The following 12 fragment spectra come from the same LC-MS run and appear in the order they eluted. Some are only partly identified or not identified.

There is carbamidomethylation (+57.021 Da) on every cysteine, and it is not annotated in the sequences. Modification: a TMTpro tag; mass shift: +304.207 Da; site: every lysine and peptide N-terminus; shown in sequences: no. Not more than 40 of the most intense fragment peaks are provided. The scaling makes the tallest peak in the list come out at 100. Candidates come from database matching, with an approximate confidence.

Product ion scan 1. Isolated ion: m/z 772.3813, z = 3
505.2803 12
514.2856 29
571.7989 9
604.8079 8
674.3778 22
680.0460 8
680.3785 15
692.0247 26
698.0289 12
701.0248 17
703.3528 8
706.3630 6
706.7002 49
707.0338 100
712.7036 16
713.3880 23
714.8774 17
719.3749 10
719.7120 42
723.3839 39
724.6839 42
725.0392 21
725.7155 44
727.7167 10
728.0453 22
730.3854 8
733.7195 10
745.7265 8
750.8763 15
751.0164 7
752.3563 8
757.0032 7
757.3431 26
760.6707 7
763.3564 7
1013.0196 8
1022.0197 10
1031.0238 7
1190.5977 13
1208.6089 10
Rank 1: ARAHSHEDAS[Phospho]RPAATPTR
Estimated confidence: 0.35
Runners-up: ARAHS[Phospho]HEDASRPAATPTR 0.20
Peak identities (first sequence): y7 at 713.3880; b8 at 1208.6089; b8++ at 604.8079; y10-H3PO4++ at 505.2803; b8-H2O at 1190.5977; b17-H3PO4++ at 1022.0197

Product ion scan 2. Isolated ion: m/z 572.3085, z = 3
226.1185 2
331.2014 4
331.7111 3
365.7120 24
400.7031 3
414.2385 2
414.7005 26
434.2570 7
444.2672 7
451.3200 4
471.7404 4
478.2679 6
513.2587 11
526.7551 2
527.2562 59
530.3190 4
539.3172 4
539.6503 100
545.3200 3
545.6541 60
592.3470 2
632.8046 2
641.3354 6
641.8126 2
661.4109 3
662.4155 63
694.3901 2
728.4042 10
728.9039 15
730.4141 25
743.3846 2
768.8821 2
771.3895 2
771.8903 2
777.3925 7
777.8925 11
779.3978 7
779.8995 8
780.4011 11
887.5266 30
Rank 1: EARS[Phospho]PQPNK
Estimated confidence: 0.99
Peak identities: y1 at 451.3200; y3 at 662.4155; y3++ at 331.7111; y5 at 887.5266; y5++ at 444.2672; y8++ at 641.3354; b1 at 434.2570; b3++ at 331.2014; b4++ at 414.7005; b6++ at 527.2562; b8++ at 632.8046; y8-H3PO4++ at 592.3470; b4-H3PO4 at 730.4141; b4-H3PO4++ at 365.7120; b5-H3PO4++ at 414.2385; b6-H3PO4++ at 478.2679; p-H3PO4+++ at 539.6503; int. PQ at 226.1185

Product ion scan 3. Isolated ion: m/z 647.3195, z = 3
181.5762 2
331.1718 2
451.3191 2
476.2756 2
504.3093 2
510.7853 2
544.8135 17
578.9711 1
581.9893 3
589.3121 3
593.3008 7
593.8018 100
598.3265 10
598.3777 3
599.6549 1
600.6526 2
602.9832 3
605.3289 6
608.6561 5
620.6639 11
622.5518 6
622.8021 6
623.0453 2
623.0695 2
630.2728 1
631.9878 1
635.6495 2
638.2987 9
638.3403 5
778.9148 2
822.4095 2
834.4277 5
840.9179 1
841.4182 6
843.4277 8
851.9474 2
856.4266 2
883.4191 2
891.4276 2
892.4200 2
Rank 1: AQPGHRS[Phospho]YNLQER
Estimated confidence: 0.90
Peak identities: y6 at 822.4095; b2 at 504.3093; b6++ at 476.2756; b12++ at 883.4191; y7-H3PO4 at 891.4276; b7-H3PO4++ at 510.7853; b12-H3PO4++ at 834.4277

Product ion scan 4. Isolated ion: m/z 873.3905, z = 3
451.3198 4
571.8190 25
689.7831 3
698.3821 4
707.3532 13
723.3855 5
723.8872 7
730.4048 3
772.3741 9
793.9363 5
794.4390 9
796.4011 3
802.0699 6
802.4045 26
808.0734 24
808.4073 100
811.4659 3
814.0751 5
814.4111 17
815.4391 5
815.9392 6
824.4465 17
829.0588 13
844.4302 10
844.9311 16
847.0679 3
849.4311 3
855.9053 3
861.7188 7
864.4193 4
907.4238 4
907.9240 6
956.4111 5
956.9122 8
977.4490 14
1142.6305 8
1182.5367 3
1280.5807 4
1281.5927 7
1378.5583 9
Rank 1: GTEDGSGS[Phospho]PHS[Phospho]PPHLCSK
Estimated confidence: 0.75
Runners-up: GTEDGS[Phospho]GSPHS[Phospho]PPHLCSK 0.15
Peak identities (first sequence): y1 at 451.3198; y3 at 698.3821; y4 at 811.4659; y7 at 1142.6305; y7++ at 571.8190; y10++ at 772.3741; y14++ at 956.4111; b4 at 707.3532; y4-NH3 at 794.4390; y10-H3PO4++ at 723.3855; y14-H3PO4++ at 907.4238; b8-H3PO4 at 977.4490; b11-H3PO4 at 1378.5583; b11-H3PO4++ at 689.7831; y10-H3PO4++ 13C at 723.8872; y14-H3PO4++ 13C at 907.9240; y14++ 13C at 956.9122

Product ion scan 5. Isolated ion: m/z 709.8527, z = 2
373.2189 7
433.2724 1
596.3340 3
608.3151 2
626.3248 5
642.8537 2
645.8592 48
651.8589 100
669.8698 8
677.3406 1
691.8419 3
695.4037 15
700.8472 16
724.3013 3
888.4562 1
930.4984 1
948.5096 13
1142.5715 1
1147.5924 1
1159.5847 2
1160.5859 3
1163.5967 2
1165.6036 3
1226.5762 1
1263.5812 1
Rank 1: GAYVPSS[Phospho]PTR
Estimated confidence: 0.75
Runners-up: GAYVPS[Phospho]SPTR 0.15
Peak identities (first sequence): y3 at 373.2189; y6 at 724.3013; b2 at 433.2724; b3 at 596.3340; b4 at 695.4037; y6-H3PO4 at 626.3248; y8-H3PO4 at 888.4562; b7-H3PO4 at 948.5096; b9-H2O at 1226.5762; p-H2O++ at 700.8472

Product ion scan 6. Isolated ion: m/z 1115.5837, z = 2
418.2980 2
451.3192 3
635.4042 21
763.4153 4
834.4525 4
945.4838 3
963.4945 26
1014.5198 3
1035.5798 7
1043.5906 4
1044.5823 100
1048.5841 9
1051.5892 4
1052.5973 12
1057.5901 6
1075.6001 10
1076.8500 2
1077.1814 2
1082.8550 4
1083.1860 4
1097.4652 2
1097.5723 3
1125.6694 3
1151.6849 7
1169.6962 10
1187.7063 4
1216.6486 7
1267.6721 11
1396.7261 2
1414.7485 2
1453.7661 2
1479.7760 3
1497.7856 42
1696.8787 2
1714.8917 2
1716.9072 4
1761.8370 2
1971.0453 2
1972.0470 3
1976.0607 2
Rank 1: LSEEAEPRPTT[Phospho]PSK
Estimated confidence: 0.98
Peak identities: y1 at 451.3192; y3 at 635.4042; y6 at 1014.5198; y8 at 1267.6721; y9 at 1396.7261; b1 at 418.2980; b4 at 763.4153; b5 at 834.4525; b6 at 963.4945; b8 at 1216.6486; b10 at 1414.7485; y8-H3PO4 at 1169.6962; y13-H3PO4 at 1714.8917; b6-H2O at 945.4838; b11-H3PO4 at 1497.7856; b13-H2O at 1761.8370

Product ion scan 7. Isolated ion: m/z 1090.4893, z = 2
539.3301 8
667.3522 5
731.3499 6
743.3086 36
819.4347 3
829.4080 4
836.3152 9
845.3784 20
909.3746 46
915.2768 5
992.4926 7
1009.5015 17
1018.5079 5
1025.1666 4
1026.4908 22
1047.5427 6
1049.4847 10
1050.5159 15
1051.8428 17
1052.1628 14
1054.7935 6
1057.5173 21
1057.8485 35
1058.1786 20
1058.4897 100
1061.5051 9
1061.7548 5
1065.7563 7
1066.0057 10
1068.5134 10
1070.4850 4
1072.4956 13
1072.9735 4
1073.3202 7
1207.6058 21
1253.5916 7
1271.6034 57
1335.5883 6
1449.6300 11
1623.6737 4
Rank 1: M[Oxidation]Y[Phospho]VDPSEINPSM[Oxidation]PQR
Estimated confidence: 0.60
Peak identities: y6 at 731.3499; y11 at 1271.6034; b4 at 909.3746; b8 at 1335.5883; b9 at 1449.6300; y6-CH4SO at 667.3522; y9-NH3 at 1070.4850; y11-CH4SO at 1207.6058; y11-H2O at 1253.5916; b4-CH4SO at 845.3784; p-CH4SO++ at 1058.4897

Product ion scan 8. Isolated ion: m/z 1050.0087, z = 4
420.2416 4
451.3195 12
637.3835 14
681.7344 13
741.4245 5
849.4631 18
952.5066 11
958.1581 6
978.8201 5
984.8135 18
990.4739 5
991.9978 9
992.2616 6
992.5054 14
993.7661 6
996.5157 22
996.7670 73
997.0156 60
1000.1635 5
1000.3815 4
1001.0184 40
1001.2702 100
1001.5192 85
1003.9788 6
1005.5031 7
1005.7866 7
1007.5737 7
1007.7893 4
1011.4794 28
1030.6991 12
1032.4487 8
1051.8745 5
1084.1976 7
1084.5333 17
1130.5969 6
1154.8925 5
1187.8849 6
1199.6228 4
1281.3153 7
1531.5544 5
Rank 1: DSAPELNVS[Phospho]SS[Phospho]ETEEDKEEAKPDGEK
Estimated confidence: 0.25
Runners-up: DSAPELNVS[Phospho]S[Phospho]SETEEDKEEAKPDGEK 0.25; DSAPELNVSS[Phospho]S[Phospho]ETEEDKEEAKPDGEK 0.15; DSAPELNVS[Phospho]SSET[Phospho]EEDKEEAKPDGEK 0.10
Peak identities (first sequence): y1 at 451.3195; y3 at 637.3835; y5 at 849.4631; y8++ at 741.4245; y10+++ at 681.7344; b1 at 420.2416; b8 at 1130.5969; b9-H3PO4 at 1199.6228

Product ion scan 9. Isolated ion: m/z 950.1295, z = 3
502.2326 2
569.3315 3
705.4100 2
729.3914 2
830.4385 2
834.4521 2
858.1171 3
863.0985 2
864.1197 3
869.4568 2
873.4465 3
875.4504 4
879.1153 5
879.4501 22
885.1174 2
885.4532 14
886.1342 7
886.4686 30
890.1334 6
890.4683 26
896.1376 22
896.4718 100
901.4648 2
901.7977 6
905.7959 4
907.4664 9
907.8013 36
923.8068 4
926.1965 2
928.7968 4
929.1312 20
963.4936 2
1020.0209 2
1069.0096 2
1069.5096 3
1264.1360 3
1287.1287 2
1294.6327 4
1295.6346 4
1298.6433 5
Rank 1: TGLEEETTEYSS[Phospho]IRRPLPAAM[Oxidation]P
Estimated confidence: 0.45
Runners-up: TGLEEETTEYS[Phospho]SIRRPLPAAM[Oxidation]P 0.35
Peak identities (first sequence): y5 at 502.2326; y10++ at 569.3315; b4 at 705.4100; b5 at 834.4521; b6 at 963.4936; b9 at 1294.6327; b15++ at 1069.0096; b15-H3PO4++ at 1020.0209; p-CH4SO+++ at 928.7968; b15++ 13C at 1069.5096; b9 13C at 1295.6346

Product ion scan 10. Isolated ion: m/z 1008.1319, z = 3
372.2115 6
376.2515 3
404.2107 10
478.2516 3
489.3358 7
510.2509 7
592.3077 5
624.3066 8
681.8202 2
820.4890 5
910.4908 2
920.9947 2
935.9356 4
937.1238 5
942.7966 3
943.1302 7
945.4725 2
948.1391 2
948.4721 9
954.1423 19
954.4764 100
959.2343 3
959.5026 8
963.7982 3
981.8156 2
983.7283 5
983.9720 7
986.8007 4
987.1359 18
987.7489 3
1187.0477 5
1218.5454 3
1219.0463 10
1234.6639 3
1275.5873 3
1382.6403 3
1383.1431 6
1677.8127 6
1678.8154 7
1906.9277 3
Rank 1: ALPSFPTSECVS[Phospho]DVEPDTREM[Oxidation]VR
Estimated confidence: 0.80
Runners-up: ALPSFPTS[Phospho]ECVSDVEPDTREM[Oxidation]VR 0.05
Peak identities (first sequence): y6++ at 404.2107; y8++ at 510.2509; y10++ at 624.3066; y11++ at 681.8202; b1 at 376.2515; b2 at 489.3358; b5 at 820.4890; b9 at 1234.6639; y6-CH4SO++ at 372.2115; y8-CH4SO++ at 478.2516; y10-CH4SO++ at 592.3077; y21-H3PO4++ at 1218.5454; b13-H3PO4 at 1677.8127; p-CH4SO+++ at 986.8007; b13-H3PO4 13C at 1678.8154

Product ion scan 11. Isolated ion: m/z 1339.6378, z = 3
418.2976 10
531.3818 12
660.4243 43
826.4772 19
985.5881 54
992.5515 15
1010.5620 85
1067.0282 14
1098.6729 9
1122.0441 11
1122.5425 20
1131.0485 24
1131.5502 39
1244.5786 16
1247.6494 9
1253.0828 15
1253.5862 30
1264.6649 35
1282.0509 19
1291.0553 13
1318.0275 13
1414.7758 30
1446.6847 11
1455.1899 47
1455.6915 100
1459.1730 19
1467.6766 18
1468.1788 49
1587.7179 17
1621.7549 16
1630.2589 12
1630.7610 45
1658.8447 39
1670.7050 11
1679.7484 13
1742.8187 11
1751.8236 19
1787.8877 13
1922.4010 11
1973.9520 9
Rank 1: LLEPLDLSGGDEDEGEAAGGPRGDNAS[Phospho]PSPSGTPLVR
Estimated confidence: 0.90
Peak identities: y8 at 826.4772; y10 at 1010.5620; b1 at 418.2976; b2 at 531.3818; b3 at 660.4243; b6 at 985.5881; b7 at 1098.6729; b11 at 1414.7758; b13 at 1658.8447; b14 at 1787.8877; b16 at 1973.9520; y10-H2O at 992.5515; y13-H3PO4 at 1264.6649; y24-H3PO4++ at 1131.0485; y26-H3PO4++ at 1253.0828; y31-H3PO4++ at 1467.6766; y34-H3PO4++ at 1630.2589; b27-H3PO4++ at 1455.1899; b29-NH3++ at 1587.7179; b31-NH3++ at 1679.7484; y24-H3PO4++ 13C at 1131.5502; y26-H3PO4++ 13C at 1253.5862; b27-H3PO4++ 13C at 1455.6915; y31-H3PO4++ 13C at 1468.1788; y34-H3PO4++ 13C at 1630.7610

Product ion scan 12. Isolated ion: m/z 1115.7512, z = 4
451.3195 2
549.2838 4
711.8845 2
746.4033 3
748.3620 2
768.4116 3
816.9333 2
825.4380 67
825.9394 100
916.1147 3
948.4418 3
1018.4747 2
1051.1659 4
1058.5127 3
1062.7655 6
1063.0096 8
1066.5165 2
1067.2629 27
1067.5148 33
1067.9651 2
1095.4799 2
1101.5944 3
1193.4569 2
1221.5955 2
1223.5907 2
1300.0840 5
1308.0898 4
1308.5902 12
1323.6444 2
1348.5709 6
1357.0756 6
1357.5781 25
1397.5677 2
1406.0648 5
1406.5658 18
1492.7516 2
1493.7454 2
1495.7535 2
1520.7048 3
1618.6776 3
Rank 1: EDITYRLPELDPRGS[Phospho]DEENLDS[Phospho]ETSASTESLLEER
Estimated confidence: 0.30
Runners-up: EDITYRLPELDPRGS[Phospho]DEENLDSET[Phospho]SASTESLLEER 0.15; EDITYRLPELDPRGS[Phospho]DEENLDSETSAS[Phospho]TESLLEER 0.05
Peak identities (first sequence): y6 at 746.4033; y11 at 1221.5955; y14 at 1618.6776; y24++ at 1406.0648; b2 at 549.2838; b11++ at 825.4380; y14-H3PO4 at 1520.7048; y24-H3PO4++ at 1357.0756; b11++ 13C at 825.9394

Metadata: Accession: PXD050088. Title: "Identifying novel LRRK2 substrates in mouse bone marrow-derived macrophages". Biological source: Mus musculus. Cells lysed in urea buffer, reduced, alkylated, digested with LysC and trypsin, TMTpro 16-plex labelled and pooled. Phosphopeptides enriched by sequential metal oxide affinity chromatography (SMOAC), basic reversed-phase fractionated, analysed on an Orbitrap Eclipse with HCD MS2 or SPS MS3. Sample details: material: bone marrow-derived macrophages. Enzyme used for proteolysis: trypsin. Instrument used: Orbitrap Eclipse. Fragmentation used: CID.